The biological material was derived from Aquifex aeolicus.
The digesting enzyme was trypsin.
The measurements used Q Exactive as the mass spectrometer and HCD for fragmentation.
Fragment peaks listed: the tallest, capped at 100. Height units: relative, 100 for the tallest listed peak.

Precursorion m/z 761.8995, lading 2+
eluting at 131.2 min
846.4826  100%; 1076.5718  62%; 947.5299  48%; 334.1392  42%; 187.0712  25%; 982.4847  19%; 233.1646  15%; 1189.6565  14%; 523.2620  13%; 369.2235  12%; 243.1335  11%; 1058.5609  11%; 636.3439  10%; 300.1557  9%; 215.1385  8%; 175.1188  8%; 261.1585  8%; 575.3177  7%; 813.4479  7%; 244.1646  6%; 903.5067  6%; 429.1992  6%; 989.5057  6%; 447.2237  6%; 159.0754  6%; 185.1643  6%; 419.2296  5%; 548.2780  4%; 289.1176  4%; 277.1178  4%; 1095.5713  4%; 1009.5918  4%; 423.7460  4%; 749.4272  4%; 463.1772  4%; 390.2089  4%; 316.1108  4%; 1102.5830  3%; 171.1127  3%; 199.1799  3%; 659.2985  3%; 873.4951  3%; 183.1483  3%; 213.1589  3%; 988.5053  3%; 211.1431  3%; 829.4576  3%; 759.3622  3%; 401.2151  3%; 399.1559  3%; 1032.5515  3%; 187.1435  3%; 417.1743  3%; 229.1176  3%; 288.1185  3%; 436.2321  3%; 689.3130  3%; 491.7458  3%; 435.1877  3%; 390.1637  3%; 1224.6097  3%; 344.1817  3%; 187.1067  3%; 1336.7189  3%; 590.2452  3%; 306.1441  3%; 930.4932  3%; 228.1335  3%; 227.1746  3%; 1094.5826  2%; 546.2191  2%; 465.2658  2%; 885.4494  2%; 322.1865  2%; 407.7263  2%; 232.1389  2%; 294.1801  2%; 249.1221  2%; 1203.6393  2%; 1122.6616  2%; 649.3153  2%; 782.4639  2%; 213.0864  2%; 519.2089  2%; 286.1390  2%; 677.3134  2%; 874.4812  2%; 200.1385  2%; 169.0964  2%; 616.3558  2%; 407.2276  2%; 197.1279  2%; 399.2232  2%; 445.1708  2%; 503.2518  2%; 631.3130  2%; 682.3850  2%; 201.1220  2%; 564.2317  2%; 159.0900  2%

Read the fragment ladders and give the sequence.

For the precursor at m/z 761.8995 in charge state 2+, the neutral mass is 1521.784 Da.

The y series goes from the C-terminus, and its starting value is water plus a proton (19.018):
y1 175.1188: +156.1010 = R
y2 322.1865: +147.0677 = F
y3 436.2321: +114.0456 = N
y4 523.2620: +87.0299 = S
y5 636.3439: +113.0819 = L/I
y6 749.4272: +113.0833 = L/I
y7 846.4826: +97.0554 = P
y8 947.5299: +101.0473 = T
y9 1076.5718: +129.0419 = E
y10 1189.6565: +113.0847 = L/I
y11 1336.7189: +147.0624 = F
The whole peptide (MH+) lies 186.07 above the last y ion, matching a gap consistent with W, or A + D, or E + G

b ions: N-terminus first, starting mass one proton (1.007):
b? 187.0712: +186.0639 = a gap consistent with W, or A + D, or E + G
b? 334.1392: +147.0680 = F
b? 447.2237: +113.0845 = L/I
b? 677.3134: +230.0897 = a gap consistent with E + T, or M + V

That gives <gap 186.0639>FLETPLLSNFR; these steps do not settle the rest. Any L could be I.

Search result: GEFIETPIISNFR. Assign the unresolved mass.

186.0639 Da is GE, whose residues add up to 186.064.
Total: 1521.783 Da calculated, 1521.784 Da from the precursor.

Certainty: 99%
Peak annotations: a2 (159.0754) | y1 (175.1188) | PI-CO internal (183.1483) | b2 (187.0712) | II-CO internal (199.1799) | IS internal (201.1220) | PI internal (211.1431) | IE-CO internal (215.1385) | II internal (227.1746) | FI-CO internal (233.1646) | IE internal (243.1335) | EF-CO internal (249.1221) | FI internal (261.1585) | EF internal (277.1178) | a3 (306.1441) | y2 (322.1865) | b3 (334.1392) | IET internal (344.1817) | a4 (419.2296) | y7++ (423.7460) | y3 (436.2321) | b4 (447.2237) | y8-H2O++ (465.2658) | y4 (523.2620) | y5 (636.3439) | a6 (649.3153) | b6-H2O (659.2985) | b6 (677.3134) | y6 (749.4272) | y7-NH3 (829.4576) | y7 (846.4826) | y8 (947.5299) | y9-H2O (1058.5609) | y9 (1076.5718) | y10 (1189.6565) | y11 (1336.7189)